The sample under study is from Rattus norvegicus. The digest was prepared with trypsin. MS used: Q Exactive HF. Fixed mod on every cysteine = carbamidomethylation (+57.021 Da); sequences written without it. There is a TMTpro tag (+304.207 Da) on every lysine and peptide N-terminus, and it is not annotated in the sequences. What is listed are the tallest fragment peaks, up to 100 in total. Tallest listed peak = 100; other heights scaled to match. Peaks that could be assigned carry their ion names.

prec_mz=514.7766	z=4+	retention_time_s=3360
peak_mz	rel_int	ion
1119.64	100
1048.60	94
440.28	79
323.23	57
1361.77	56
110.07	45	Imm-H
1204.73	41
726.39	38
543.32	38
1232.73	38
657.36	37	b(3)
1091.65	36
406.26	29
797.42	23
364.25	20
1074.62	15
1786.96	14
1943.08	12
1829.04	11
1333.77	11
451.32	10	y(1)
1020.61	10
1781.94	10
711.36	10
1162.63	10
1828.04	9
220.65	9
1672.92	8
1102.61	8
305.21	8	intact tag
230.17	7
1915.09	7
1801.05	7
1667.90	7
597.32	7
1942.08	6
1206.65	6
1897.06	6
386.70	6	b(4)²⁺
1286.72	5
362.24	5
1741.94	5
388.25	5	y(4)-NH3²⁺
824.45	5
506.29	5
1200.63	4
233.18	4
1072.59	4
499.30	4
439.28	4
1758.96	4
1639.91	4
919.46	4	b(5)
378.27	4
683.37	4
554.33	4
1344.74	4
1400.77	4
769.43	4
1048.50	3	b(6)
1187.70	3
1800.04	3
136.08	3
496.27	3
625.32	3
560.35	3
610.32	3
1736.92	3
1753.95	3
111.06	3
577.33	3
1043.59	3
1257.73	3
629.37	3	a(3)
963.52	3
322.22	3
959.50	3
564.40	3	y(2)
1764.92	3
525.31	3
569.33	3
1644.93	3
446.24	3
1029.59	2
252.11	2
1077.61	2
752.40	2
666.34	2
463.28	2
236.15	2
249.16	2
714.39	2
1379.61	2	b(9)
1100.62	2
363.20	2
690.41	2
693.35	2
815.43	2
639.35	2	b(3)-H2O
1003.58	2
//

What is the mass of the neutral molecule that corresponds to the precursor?
(m/z − 1.00728) × 4 = 2055.077 Da.

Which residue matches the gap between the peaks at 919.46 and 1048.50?
The peaks are 129.04 apart, matching glutamate (E) with residue mass 129.04.

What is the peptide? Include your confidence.
HSQDFETDDLLK
Confidence: 0.99

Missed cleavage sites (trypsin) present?
No site was missed.